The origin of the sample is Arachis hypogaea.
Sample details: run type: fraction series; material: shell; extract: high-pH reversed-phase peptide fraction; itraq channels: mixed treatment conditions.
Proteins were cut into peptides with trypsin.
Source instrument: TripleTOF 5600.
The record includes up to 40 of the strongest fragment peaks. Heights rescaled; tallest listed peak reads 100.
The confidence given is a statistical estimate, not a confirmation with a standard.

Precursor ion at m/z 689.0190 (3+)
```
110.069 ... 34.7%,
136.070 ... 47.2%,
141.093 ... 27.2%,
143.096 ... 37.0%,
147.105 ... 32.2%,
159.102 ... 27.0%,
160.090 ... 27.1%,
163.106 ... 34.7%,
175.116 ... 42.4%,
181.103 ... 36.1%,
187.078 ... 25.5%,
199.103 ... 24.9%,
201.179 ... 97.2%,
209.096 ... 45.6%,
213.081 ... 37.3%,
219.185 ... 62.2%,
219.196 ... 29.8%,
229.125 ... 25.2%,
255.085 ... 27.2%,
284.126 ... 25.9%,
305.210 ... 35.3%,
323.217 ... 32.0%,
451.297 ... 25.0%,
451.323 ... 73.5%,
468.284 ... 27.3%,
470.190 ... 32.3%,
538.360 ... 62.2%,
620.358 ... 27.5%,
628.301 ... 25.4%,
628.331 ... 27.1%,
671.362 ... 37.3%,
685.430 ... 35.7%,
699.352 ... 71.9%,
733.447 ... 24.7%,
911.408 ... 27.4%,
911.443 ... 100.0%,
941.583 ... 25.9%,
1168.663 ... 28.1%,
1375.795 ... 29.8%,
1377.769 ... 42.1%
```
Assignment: (itraq8)-YC(cam)APDPEQDFSK(itraq8)
ID confidence: 99%
PTMs: an iTRAQ 8-plex tag on the N-terminus, carbamidomethylation on C2 and an iTRAQ 8-plex tag on K12
Molecular formula: C77[13C]14H137N21[15N]2O29S
Monoisotopic mass: 2064.0084 Da
Mass error: +13.0 ppm
Matched intensity: 25%
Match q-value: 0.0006
Order not fixed by the main ion series: P4-D5, P6-D9
Identified fragments:
284.126 → APD internal
451.323 → y1+
468.284 → b1+
538.360 → y2+
628.301 → b2+
671.362 → a3+
685.430 → y3+
699.352 → b3+
911.408 → b5+